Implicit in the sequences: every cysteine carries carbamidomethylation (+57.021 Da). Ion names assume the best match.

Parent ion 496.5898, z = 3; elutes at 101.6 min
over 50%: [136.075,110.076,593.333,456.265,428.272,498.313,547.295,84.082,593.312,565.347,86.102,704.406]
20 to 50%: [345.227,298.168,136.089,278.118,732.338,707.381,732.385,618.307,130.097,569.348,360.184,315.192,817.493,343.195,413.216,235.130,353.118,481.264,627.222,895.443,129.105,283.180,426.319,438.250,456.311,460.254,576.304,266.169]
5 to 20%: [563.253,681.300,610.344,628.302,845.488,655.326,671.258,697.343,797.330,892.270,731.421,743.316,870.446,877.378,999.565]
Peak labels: 345.227 (y3) | 460.254 (y4) | 547.295 (y5) | 895.443 (y8) | 343.195 (b2) | 456.265 (b3) | 593.333 (b4) | 870.446 (b6) | 576.304 (b4-NH3) | 315.192 (a2) | 428.272 (a3) | 136.075 (Y immonium)
Peptide call: RWLHYNASDLGR
Estimated confidence: fairly high
Could also be: none
PTMs: none
Molecular formula: C66H98N22O18
Error: +3.1 ppm
Share of listed intensity explained: 31%
Bonds covered: 7 of 11
Protein match: Chemotaxis protein CheV (F7218_05650, A0A3S9KDF8)
Protein positions: 79-90
Protein's organism: Helicobacter pylori
Observed mass: 1486.748 Da

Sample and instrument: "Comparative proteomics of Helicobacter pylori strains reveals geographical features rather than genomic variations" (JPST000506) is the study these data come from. Experimental condition: organism: Helicobacter pylori. Proteins were cut into peptides with trypsin.